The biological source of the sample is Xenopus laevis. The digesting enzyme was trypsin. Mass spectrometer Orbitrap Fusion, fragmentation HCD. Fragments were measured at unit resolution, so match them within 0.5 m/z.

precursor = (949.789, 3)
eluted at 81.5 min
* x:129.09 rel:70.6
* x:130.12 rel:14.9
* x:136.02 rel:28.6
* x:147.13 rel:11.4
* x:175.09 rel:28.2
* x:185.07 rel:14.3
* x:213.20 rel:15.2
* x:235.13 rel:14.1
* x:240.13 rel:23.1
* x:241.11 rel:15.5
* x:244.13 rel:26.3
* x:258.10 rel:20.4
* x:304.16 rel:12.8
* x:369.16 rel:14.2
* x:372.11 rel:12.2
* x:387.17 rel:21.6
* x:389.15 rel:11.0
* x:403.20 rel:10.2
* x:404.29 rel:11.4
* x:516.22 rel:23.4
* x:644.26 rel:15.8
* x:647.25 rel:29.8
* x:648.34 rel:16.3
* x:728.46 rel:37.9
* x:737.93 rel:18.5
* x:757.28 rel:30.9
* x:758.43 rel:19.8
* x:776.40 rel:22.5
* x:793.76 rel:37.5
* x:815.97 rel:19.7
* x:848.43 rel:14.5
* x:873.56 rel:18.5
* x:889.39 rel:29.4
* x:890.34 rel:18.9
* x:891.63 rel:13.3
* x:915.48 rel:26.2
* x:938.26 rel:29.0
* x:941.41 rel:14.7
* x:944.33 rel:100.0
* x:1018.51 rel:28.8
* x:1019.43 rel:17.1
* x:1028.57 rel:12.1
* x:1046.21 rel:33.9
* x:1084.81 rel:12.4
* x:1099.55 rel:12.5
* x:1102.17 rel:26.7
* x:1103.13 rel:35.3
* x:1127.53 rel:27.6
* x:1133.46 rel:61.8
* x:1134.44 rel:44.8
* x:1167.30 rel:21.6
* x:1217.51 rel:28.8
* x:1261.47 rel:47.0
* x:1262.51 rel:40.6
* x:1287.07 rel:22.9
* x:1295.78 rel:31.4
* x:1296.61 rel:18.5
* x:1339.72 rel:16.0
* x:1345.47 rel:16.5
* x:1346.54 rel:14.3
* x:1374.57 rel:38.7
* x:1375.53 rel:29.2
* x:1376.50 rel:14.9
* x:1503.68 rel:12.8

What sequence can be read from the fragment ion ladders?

The precursor appears at m/z 949.789 with charge 3+; its neutral mass is 2846.345 Da.

Beginning at water plus a proton (19.018), read the y ions from the C-terminus:
y1 175.09: +156.07 = R
y2 304.16: +129.07 = E
y3 403.20: +99.04 = V
y4 516.22: +113.02 = L/I
y5 647.25: +131.03 = M
y6 776.40: +129.15 = E
y7 889.39: +112.99 = L/I
y8 1018.51: +129.12 = E
y9 1133.46: +114.95 = D
y10 1261.47: +128.01 = K/Q
y11 1374.57: +113.10 = L/I
How far from the last y ion to MH+? 1472.78 = a gap, left open

b-ion ladder, read starting at the N-terminus, from a single proton (1.007):
b2 258.10: +257.09 = possibly A + W, or E + K/Q, or R + T (order not shown)
b3 387.17: +129.07 = E
b5 644.26: +257.09 = possibly A + W, or E + K/Q, or R + T (order not shown)
b6 757.28: +113.02 = L/I
b(n) 1217.51: +460.23 = a gap, left open
b(n) 1345.47: +127.96 = K/Q

Given the precursor mass, the b ion at 1345.47 and the y ion at 1374.57 break bonds that are 128.32 apart: K/Q

These steps get as far as [257.09 Da]E[257.09 Da]L[460.23 Da](K/Q)(K/Q)L(K/Q)DELEMLVER, leaving the gaps open. Mass does not tell L from I, so L stands for either.

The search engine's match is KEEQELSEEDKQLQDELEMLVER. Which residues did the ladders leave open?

KE weighs 257.138, for the gap of 257.09.
QE weighs 257.101, for the gap of 257.09.
SEED weighs 460.144, for the gap of 460.23.
Its calculated mass is 2846.349 Da, and the precursor gives 2846.345.

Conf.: confident, 99%
Interpreted peaks:
175.09: y1+
240.13: b2-H2O+
258.10: b2+
304.16: y2+
369.16: b3-H2O+
387.17: b3+
403.20: y3+
516.22: y4+
644.26: b5+
647.25: y5+
648.34: y5+ isotope
757.28: b6+
758.43: b6+ isotope
776.40: y6+
793.76: b13++
815.97: y13++ or b20+++
873.56: y14++
889.39: y7+
890.34: y7+ isotope
915.48: b15++
938.26: y15++
1018.51: y8+
1019.43: y8+ isotope
1046.21: y17++
1133.46: y9+
1134.44: y9+ isotope
1167.30: y19++
1217.51: b10+
1261.47: y10+
1262.51: y10+ isotope
1295.78: y21++
1345.47: b11+
1346.54: b11+ isotope
1374.57: y11+
1375.53: y11+ isotope